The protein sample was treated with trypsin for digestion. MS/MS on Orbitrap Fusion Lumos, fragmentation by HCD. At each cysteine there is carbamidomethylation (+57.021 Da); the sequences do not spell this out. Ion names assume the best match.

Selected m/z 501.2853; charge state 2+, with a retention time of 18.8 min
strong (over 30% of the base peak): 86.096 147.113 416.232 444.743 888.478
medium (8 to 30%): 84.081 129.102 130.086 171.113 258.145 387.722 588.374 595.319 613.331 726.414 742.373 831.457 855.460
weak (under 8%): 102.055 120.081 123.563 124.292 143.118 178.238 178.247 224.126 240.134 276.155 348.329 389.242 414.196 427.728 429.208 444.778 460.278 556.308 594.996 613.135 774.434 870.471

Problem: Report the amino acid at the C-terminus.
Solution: Residue: lysine (K).

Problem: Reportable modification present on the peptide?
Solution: None.

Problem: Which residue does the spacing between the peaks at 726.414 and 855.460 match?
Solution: Observed 129.046, residue mass 129.043, matched to glutamate (E).

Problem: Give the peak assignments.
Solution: [(84.081, "imm. K-NH3"), (86.096, "imm. L/I"), (102.055, "imm. E"), (129.102, "y1-H2O"), (130.086, "y1-NH3"), (143.118, "a2"), (147.113, "y1"), (171.113, "b2"), (258.145, "y2-H2O"), (276.155, "y2"), (387.722, "y7²⁺"), (389.242, "y3"), (414.196, "b5"), (416.232, "y8²⁺"), (444.743, "y9²⁺"), (460.278, "y4"), (588.374, "y5"), (595.319, "b7-H2O"), (613.331, "b7"), (726.414, "b8"), (774.434, "y7"), (831.457, "y8"), (855.460, "b9"), (870.471, "y9-H2O"), (888.478, "y9")]

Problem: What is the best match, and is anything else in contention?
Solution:
- LGGGEKAIEK (0.99)

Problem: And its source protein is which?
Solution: Propionyl-CoA carboxylase beta chain (CTM62_01615, A0A2D3L4R1), residues 20 to 29 (not unique: other genes encoding it, 6).

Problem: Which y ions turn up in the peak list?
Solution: y1, y2, y3, y4, y5, y7, y8 and y9.